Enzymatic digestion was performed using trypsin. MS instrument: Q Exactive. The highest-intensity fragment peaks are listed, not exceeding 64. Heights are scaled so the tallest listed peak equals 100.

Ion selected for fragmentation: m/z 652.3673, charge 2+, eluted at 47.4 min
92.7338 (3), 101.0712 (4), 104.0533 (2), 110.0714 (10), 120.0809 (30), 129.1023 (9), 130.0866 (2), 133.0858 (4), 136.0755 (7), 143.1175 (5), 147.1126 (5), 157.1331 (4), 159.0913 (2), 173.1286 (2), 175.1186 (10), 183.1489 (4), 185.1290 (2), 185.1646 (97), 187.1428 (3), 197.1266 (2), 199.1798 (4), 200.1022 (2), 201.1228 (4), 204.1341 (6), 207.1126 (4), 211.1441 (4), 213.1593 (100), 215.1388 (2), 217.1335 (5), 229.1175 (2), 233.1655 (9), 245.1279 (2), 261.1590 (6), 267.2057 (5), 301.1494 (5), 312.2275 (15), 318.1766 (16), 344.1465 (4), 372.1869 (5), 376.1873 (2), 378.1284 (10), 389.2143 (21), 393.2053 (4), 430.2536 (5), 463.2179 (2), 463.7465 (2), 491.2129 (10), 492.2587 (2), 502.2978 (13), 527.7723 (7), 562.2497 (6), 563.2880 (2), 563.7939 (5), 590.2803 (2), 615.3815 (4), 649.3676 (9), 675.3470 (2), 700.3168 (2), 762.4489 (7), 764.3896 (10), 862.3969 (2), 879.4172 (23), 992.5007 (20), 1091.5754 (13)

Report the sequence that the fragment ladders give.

Precursor m/z 652.3673, charge 2+, neutral mass 1302.720 Da.

The y ions, taken from the C-terminus, build up from water plus a proton (19.018):
y1 147.1126: +128.0948 = K
y2 204.1341: +57.0215 = G
y3 318.1766: +114.0425 = N
y4 389.2143: +71.0377 = A
y5 502.2978: +113.0835 = L/I
y6 649.3676: +147.0698 = F
y7 764.3896: +115.0220 = D
y8 879.4172: +115.0276 = D
y9 992.5007: +113.0835 = L/I
y10 1091.5754: +99.0747 = V
Gap from the last y ion to MH+: 212.15 = tentatively L/I + V, order unknown

Start at 1.007 (a proton) and follow the b series from the N-terminus:
b2 213.1593: +212.1520 = tentatively L/I + V, order unknown
b3 312.2275: +99.0682 = V

Putting the steps together: [212.1520]VLDDFLANGK. This is not a full sequence. I and L are not distinguished.

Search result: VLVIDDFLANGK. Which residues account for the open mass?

212.1520: VL, 212.152 by calculation
Peptide mass: 1302.718 Da (calculated).

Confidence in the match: very high, 99%
Annotation:
mz,ion
120.0809,Imm-F
129.1023,y1-H2O
130.0866,y1-NH3
147.1126,y1
157.1331,int(LA-CO)
185.1290,int(LA)
185.1646,a2
201.1228,int(ID-CO)
204.1341,y2
213.1593,b2
229.1175,int(ID)
233.1655,int(FL-CO)
261.1590,int(FL)
301.1494,y3-NH3
312.2275,b3
318.1766,y3
344.1465,int(IDD)
372.1869,y4-NH3
376.1873,int(DFL)
378.1284,int(DDF)
389.2143,y4
491.2129,int(IDDF)
502.2978,y5
649.3676,y6
764.3896,y7
862.3969,y8-NH3
879.4172,y8
992.5007,y9
1091.5754,y10